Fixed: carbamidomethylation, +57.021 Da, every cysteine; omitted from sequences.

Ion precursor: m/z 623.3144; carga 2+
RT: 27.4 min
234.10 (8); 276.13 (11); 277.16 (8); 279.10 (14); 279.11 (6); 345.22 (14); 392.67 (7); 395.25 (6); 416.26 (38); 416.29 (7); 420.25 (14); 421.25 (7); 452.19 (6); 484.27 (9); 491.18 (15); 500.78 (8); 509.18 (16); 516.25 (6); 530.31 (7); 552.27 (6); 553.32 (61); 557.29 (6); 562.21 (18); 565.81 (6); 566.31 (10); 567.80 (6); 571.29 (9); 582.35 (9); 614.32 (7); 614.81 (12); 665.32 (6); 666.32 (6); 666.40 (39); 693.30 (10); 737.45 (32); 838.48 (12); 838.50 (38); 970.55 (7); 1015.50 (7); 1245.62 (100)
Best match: DYETAIHAIGR - 99%
PTMs: none | Chemical formula: C54H84N16O18 | Precursor mass error: -0.6 ppm | Bond coverage: 8 of 10 | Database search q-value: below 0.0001 | From protein: Bifunctional protein PutA (BruAb2_0509, Q578K6) | Protein positions: 234-244 | Species: Brucella abortus | Observed mass: 1244.614 Da
Annotation:
345.22,y3
416.26,y4
553.32,y5
277.16,y5++
666.40,y6
737.45,y7
838.50,y8
484.27,y9++
565.81,y10++
279.10,b2
509.18,b4
693.30,b6
557.29,y10-NH3++
491.18,b4-H2O
562.21,b5-H2O
665.32,a6
614.32,precursor-H2O++
614.81,precursor-NH3++
1245.62,precursor

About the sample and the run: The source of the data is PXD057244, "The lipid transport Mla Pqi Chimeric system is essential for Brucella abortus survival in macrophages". This sample is of Brucella abortus origin. Sample conditions: material: cell lysate; extract: Strep-tag affinity pull-down of MpcA (MagStrep XT beads). Proteolysis: trypsin. Instrument for these spectra: timsTOF Pro.